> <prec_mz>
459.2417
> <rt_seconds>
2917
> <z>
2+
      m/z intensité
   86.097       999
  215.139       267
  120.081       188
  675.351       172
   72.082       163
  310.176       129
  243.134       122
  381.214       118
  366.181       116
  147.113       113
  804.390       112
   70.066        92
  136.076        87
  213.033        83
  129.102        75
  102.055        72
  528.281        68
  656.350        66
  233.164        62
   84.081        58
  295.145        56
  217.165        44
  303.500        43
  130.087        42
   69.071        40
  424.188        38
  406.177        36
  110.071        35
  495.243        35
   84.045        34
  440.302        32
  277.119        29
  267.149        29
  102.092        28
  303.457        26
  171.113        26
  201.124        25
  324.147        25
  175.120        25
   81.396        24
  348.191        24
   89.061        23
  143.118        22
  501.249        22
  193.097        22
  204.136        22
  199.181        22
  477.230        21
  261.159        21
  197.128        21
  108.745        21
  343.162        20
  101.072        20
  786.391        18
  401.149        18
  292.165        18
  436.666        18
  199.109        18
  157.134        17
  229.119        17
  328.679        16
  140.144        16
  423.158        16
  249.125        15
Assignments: 147.113 -> y1+ +K; 310.176 -> y2+ +Y; 381.214 -> y3+ +A; 528.281 -> y4+ +F; 675.351 -> y5+ +F; 804.390 -> y6+ +E; 243.134 -> b2+ +IE; 129.102 -> y1-H2O+; 130.087 -> y1-NH3+; 292.165 -> y2-H2O+; 786.391 -> y6-H2O+; 215.139 -> a2+; 249.125 -> internal-EF-CO; 267.149 -> internal-FF-CO; 277.119 -> internal-EF; 295.145 -> internal-FF; 366.181 -> internal-FFA; 406.177 -> internal-EFF-H2O; 424.188 -> internal-EFF; 84.045 -> Imm-E-H2O; 84.081 -> Imm-K-NH3; 86.097 -> Imm-L/I; 102.055 -> Imm-E; 120.081 -> Imm-F; 136.076 -> Imm-Y
Candidate peptides:
1) IEFFAYK, firm
Molecular formula: C47H64N8O11; Cleavages seen: 6 of 6; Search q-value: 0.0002; Protein: Adipose-secreted signaling protein (Dmel\CG6983, Q9VSK4); Location: 108-114; Order not shown by the fragments: none

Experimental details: Material from Drosophila melanogaster was analysed. Cells were separated with a subcellular protein fractionation kit with an adapted MNase step, then digested by iST with SP3. Peptides were run on nanoLC C18 with a 50-min gradient and DDA on a Q Exactive HF or Orbitrap Exploris 480. Experimental condition: material: cultured cells; medium: Schneider's Drosophila medium; time: 48 h. The peptides come from proteins digested with trypsin. MS/MS on Q Exactive HF, fragmentation by HCD.